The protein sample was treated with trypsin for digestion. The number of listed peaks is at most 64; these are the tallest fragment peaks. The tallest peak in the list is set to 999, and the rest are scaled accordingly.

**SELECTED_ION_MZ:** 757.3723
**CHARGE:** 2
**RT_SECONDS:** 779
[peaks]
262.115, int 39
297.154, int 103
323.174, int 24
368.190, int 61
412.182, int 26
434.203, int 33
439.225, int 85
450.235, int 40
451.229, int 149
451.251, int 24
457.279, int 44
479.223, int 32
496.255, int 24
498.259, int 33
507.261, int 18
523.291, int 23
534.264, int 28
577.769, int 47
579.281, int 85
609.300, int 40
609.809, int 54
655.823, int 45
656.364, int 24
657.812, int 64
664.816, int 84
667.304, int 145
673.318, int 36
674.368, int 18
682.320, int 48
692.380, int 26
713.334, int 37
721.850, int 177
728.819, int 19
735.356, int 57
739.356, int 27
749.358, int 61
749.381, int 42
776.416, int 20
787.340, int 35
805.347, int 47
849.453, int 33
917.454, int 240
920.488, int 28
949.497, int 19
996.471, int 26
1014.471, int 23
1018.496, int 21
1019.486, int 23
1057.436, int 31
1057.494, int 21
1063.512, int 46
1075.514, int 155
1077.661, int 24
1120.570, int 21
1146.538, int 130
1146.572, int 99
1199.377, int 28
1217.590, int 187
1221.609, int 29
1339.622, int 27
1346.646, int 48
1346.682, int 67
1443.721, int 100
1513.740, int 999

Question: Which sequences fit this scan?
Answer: APQAAGTIHTDFER
Estimated probability: 99%

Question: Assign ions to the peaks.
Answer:
- y3, 451.229
- y5, 667.304
- y7, 917.454
- y8, 1018.496
- y9, 1075.514
- y10, 1146.538
- y11, 1217.590
- y11^2+, 609.300
- y12^2+, 673.318
- y13^2+, 721.850
- b3, 297.154
- b4, 368.190
- b5, 439.225
- b6, 496.255
- b11, 1063.512
- b13, 1339.622
- y3-NH3, 434.203
- y6-NH3, 787.340
- y9-H2O, 1057.494
- y12-NH3^2+, 664.816
- y13-NH3^2+, 713.334
- b6-NH3, 479.223
- b7-H2O, 579.281
- b8-H2O, 692.380
- precursor, 1513.740

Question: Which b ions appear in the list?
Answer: b3, b4, b5, b6, b11 and b13.

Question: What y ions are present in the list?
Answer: y3, y5, y7, y8, y9, y10, y11, y12 and y13.